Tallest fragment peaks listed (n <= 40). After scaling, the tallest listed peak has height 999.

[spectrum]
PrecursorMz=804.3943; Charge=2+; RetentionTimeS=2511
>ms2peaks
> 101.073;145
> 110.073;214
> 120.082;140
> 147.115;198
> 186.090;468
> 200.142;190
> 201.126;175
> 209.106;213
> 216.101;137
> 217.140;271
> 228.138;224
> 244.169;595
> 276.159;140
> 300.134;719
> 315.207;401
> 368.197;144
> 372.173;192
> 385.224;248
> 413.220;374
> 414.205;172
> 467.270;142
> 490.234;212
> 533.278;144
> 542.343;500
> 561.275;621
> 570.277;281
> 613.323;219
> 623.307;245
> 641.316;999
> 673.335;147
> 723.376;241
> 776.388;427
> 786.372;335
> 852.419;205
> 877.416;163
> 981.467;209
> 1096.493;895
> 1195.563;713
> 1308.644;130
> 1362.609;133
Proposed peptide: ANNLVDEEGNYIEK (confident, 99%)
PTMs: none | Calculated mass: 1606.7475 Da | Precursor error: +16.5 ppm | Share of listed intensity explained: 37% | Bond coverage: 9 of 13 | Order not fixed by the main ion series: A1-N2, G9-I12
Assignments:
147.115 → y1
186.090 → b2
276.159 → y2
300.134 → b3
385.224 → a4
413.220 → b4
723.376 → y6
852.419 → y7
981.467 → y8
1096.493 → y9
1195.563 → y10
1308.644 → y11

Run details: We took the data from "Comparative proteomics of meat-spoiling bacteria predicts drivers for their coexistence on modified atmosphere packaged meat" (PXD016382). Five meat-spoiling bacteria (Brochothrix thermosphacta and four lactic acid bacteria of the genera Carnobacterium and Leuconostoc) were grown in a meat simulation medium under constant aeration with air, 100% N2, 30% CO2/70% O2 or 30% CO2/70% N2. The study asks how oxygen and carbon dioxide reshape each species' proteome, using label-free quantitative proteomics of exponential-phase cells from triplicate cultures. The sample: material: bacterial cells; medium: meat simulation medium; time: exponential growth phase. The proteins were cleaved with trypsin. MS instrument: Q Exactive HF-X | fragmentation: HCD.